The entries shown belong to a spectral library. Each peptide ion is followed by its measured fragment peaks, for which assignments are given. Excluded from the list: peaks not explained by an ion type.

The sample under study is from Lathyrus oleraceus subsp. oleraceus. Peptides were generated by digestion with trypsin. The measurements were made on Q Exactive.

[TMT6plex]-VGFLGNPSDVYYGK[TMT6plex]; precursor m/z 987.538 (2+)
120.081 [530] <imm F>
136.076 [661] <imm Y>
230.170 [9999] <intact tag>
300.119 [1058] <int. PSD>
301.244 [1717] <a1+>
329.238 [2408] <b1+>
376.275 [1592] <y1+>
386.260 [2270] <b2+>
433.298 [2239] <y2+>
505.334 [2300] <a3+>
533.330 [2819] <b3+>
562.250 [623] <int. PSDVY>
596.360 [1917] <y3+>
646.414 [2176] <b4+>
703.433 [2050] <b5+>
759.423 [1203] <y4+>
789.483 [1321] <a6+>
817.475 [3549] <b6+>
858.491 [1869] <y5+>
1116.583 [1279] <b9+>
1157.604 [1734] <y8+>
Estimated confidence: high, 99%

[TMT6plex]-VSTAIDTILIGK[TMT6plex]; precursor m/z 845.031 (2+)
230.170 [9999] <intact tag>
301.244 [2054] <a1+>
312.155 [328] <int. IDT-H2O>
329.238 [2029] <b1+>
330.166 [307] <int. IDT>
376.275 [4038] <y1+>
416.271 [1444] <b2+>
433.297 [3462] <y2+>
443.251 [283] <int. IDTI>
489.323 [662] <a3+>
499.308 [247] <b3-H2O+>
517.319 [1777] <b3+>
546.382 [2036] <y3+>
560.363 [532] <a4+>
570.345 [471] <b4-H2O+>
588.356 [2956] <b4+>
659.466 [1380] <y4+>
673.448 [246] <a5+>
701.441 [840] <b5+>
772.550 [340] <y5+>
816.466 [4323] <b6+>
873.593 [912] <y6+>
899.504 [1052] <b7-H2O+>
917.515 [2138] <b7+>
988.624 [680] <y7+>
1002.606 [262] <a8+>
1012.589 [628] <b8-H2O+>
1030.598 [1102] <b8+>
1143.687 [1156] <b9+>
1689.056 [1658] <prec+>
Estimated confidence: high, 99%

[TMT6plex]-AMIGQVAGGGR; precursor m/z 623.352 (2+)
112.087 [639] <imm R-NH3>
158.092 [1934] <y1-NH3+>
175.119 [1894] <y1+>
186.087 [1144] <int. AGG>
215.114 [928] <y2-NH3+>
230.170 [6464] <intact tag>
232.140 [307] <y2+>
243.108 [302] <int. AGGG>
272.135 [970] <y3-NH3+>
273.212 [2473] <a1+>
285.156 [876] <int. GQV>
289.162 [285] <y3+>
299.171 [994] <int. IGQ>
301.207 [4810] <b1+>
329.157 [1504] <y4-NH3+>
346.183 [455] <y4+>
400.193 [975] <y5-NH3+>
404.252 [1184] <a2+>
417.220 [1043] <y5+>
430.212 [615] <int. MIGQ>
432.248 [5368] <b2+>
499.262 [332] <y6-NH3+>
516.289 [630] <y6+>
517.334 [894] <a3+>
545.333 [2650] <b3+>
602.353 [2670] <b4+>
644.347 [653] <y7+>
684.343 [391] <y8-NH3+>
701.368 [2734] <y8+>
702.419 [2029] <a5+>
730.412 [5996] <b5+>
801.485 [385] <a6+>
814.456 [1775] <y9+>
829.478 [637] <b6+>
900.522 [908] <b7+>
945.493 [3129] <y10+>
1245.693 [9999] <prec+>
Estimated confidence: high, 99%

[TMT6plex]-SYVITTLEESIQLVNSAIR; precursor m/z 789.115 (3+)
136.076 [679] <imm Y>
158.092 [534] <y1-NH3+>
173.128 [768] <int. SI-CO>
175.119 [2556] <y1+>
187.144 [748] <int. IT-CO>
197.129 [1282] <int. IT-H2O>
201.123 [766] <int. SI>
202.082 [721] <int. NS>
214.155 [552] <int. IQ-CO>
215.139 [788] <int. IT>
230.170 [1769] <intact tag>
241.082 [702] <int. EE-H2O>
242.150 [980] <int. IQ>
243.134 [754] <int. LE>
259.093 [573] <int. EE>
271.177 [719] <y2-NH3+>
288.203 [669] <y2+>
317.202 [1351] <b1+>
446.273 [1268] <y4+>
452.270 [574] <a2+>
480.265 [3615] <b2+>
551.343 [1642] <a3+>
560.315 [1620] <y5+>
579.334 [9999] <b3+>
659.385 [3357] <y6+>
664.423 [469] <a4+>
692.417 [5703] <b4+>
772.469 [2624] <y7+>
775.455 [4101] <b5-H2O+>
793.464 [3066] <b5+>
876.502 [6674] <b6-H2O+>
894.512 [1587] <b6+>
900.525 [4033] <y8+>
989.582 [1748] <b7-H2O+>
1013.608 [886] <y9+>
1100.646 [1102] <y10+>
1136.639 [962] <b8+>
1334.709 [598] <b10-H2O+>
Estimated confidence: high, 99%

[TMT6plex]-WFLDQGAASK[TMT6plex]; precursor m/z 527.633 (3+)
120.081 [752] <imm F>
158.092 [267] <int. QG-CO>
186.087 [300] <int. QG>
229.118 [615] <int. LD>
230.170 [6791] <intact tag>
244.092 [1004] <int. DQ>
257.124 [748] <int. QGA>
301.114 [295] <int. DQG>
376.275 [3877] <y1+>
388.254 [1396] <a1+>
416.249 [5131] <b1+>
463.307 [7963] <y2+>
516.333 [561] <y3-H2O+>
534.345 [5141] <y3+>
563.318 [9999] <b2+>
605.380 [750] <y4+>
648.406 [857] <a3+>
662.404 [1754] <y5+>
676.402 [4602] <b3+>
773.437 [215] <y6-NH3+>
791.429 [6635] <b4+>
891.490 [193] <a5+>
919.482 [660] <b5+>
976.509 [2054] <b6+>
Estimated confidence: high, 99%